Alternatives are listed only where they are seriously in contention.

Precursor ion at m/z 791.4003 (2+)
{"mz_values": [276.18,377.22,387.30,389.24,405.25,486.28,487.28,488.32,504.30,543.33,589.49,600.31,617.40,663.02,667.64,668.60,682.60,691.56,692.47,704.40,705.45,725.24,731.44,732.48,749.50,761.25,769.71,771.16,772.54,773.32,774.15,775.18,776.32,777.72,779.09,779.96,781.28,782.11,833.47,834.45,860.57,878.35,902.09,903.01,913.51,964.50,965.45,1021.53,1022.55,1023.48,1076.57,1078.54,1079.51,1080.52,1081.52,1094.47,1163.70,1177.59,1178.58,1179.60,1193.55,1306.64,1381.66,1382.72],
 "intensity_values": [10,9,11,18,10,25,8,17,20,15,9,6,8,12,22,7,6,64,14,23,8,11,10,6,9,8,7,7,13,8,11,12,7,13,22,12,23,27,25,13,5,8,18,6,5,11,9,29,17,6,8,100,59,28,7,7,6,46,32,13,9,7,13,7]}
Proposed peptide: TVGFVGGMESEVITR (prob. 0.99)
Mods: none; Calculated mass: 1580.7868 Da; Mass error: -0.5 ppm; Matched intensity: 66%; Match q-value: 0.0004; Order not shown by the fragments: T1-V2, T14-R15
Interpreted peaks: 276.18 = y2, 377.22 = a4, 387.30 = b4-H2O, 389.24 = y3, 405.25 = b4, 486.28 = b5-H2O, 488.32 = y4, 504.30 = b5, 543.33 = b6-H2O, 589.49 = y11(2+), 617.40 = y5, 663.02 = y12(2+), 691.56 = y13(2+), 704.40 = y6, 705.45 = y6 isotope, 731.44 = b8-H2O, 732.48 = b8-H2O isotope, 749.50 = b8, 833.47 = y7, 834.45 = y7 isotope, 878.35 = b9, 964.50 = y8, 965.45 = b10, 1021.53 = y9, 1022.55 = y9 isotope, 1076.57 = b11-H2O, 1078.54 = y10, 1079.51 = y10 isotope, 1094.47 = b11, 1177.59 = y11, 1178.58 = y11 isotope, 1193.55 = b12, 1381.66 = y13, 1382.72 = y13 isotope

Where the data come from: The study's record names Streptococcus agalactiae FSL S3-026 and Streptococcus dysgalactiae subsp. equisimilis SK1249. Digestion was done with trypsin. MS2 resolution: low (0.5 m/z tolerance).